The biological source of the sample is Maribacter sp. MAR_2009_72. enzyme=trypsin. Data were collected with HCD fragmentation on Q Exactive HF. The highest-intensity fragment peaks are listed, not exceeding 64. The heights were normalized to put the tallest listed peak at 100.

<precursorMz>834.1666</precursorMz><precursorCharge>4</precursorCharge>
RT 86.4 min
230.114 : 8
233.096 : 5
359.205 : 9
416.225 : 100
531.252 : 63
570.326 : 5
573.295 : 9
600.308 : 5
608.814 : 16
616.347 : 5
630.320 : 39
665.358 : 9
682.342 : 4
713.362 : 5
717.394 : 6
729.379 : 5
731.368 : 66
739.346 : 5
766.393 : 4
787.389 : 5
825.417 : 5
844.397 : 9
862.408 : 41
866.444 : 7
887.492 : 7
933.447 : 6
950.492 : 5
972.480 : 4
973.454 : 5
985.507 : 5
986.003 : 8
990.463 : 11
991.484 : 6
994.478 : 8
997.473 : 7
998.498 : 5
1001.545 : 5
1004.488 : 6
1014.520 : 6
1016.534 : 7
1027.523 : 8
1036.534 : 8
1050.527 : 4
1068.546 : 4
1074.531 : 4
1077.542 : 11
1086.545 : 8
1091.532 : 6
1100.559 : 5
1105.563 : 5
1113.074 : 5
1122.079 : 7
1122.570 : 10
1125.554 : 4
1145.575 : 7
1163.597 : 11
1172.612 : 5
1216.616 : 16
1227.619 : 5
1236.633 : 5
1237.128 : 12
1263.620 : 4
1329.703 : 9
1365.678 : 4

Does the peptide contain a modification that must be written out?
No modification to report.

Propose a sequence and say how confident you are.
VLNDKFGIEEALMTTVHATTATQMTVDGPSR (confidence 0.99)

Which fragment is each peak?
359.205: y3, 416.225: y4, 531.252: y5, 630.320: y6, 731.368: y7, 862.408: y8, 990.463: y9, 1091.532: y10, 1263.620: y12, 570.326: b5, 717.394: b6, 887.492: b8, 1016.534: b9, 1145.575: b10, 573.295: b10²⁺, 1216.616: b11, 608.814: b11²⁺, 1329.703: b12, 665.358: b12²⁺, 985.507: b18²⁺, 1086.545: b20²⁺, 1122.079: b21²⁺, 1172.612: b22²⁺, 1236.633: b23²⁺, 713.362: y7-H2O, 844.397: y8-H2O, 973.454: y9-NH3, 994.478: y19-NH3²⁺, 1050.527: y20-H2O²⁺, 600.308: b11-NH3²⁺, 1027.523: b19-NH3²⁺, 1077.542: b20-H2O²⁺, 1113.074: b21-H2O²⁺, 1163.597: b22-H2O²⁺, 1227.619: b23-H2O²⁺, 230.114: internal TQ, 233.096: internal MT, 986.003: b18²⁺ M+1, 1237.128: b23²⁺ M+1

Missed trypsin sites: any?
Yes, 1; the enzyme did not cut after K5.

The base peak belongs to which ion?
The signal at m/z 416.225 is annotated y4: the last 4 residues (GPSR), charge 1+.